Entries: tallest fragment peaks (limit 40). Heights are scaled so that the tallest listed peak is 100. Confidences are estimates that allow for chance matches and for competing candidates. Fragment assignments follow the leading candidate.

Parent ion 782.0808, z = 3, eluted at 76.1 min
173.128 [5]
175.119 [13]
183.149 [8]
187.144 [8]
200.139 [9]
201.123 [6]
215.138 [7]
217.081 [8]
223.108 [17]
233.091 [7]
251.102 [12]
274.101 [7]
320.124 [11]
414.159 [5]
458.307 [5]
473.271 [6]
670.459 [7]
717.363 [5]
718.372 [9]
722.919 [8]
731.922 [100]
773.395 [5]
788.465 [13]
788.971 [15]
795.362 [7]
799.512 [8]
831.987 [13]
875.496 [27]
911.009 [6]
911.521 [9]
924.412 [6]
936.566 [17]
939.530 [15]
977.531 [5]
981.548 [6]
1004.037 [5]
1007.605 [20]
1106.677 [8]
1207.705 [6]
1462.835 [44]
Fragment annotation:
  173.128 SL-CO internal
  175.119 y1
  201.123 SL internal
  217.081 SE internal
  223.108 a2
  233.091 b2-H2O
  251.102 b2
  274.101 SEG internal
  320.124 b3-H2O
  458.307 y4
  670.459 y6
  722.919 y14-H2O^2
  731.922 y14^2
  788.465 y15^2
  788.971 y15^2 13C
  799.512 y7
  831.987 y16^2
  875.496 y17^2
  911.009 y18^2
  936.566 y8
  939.530 y19^2
  1004.037 y20^2
  1007.605 y9
  1106.677 y10
  1207.705 y11
  1462.835 y14
ID: YSSEGASSLPGTTVAHELVVAIR (0.90)
Formula: C102H166N28O35
Monoisotopic mass: 2343.2070 Da
Intensity explained: 80%
Backbone bonds with an ion: 16 of 22
Protein match: Nuclear cap-binding protein subunit 1 (100113558, A0A7M7H6K6)
Taxon: Nasonia vitripennis
Precursor neutral mass: 2343.221 Da
Residues the ladder does not order: Y1-S2, P10-T12, L18-V19, V20-I22

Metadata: Species sampled: Nasonia vitripennis. Enzyme: trypsin. Note that the instrument was Q Exactive HF.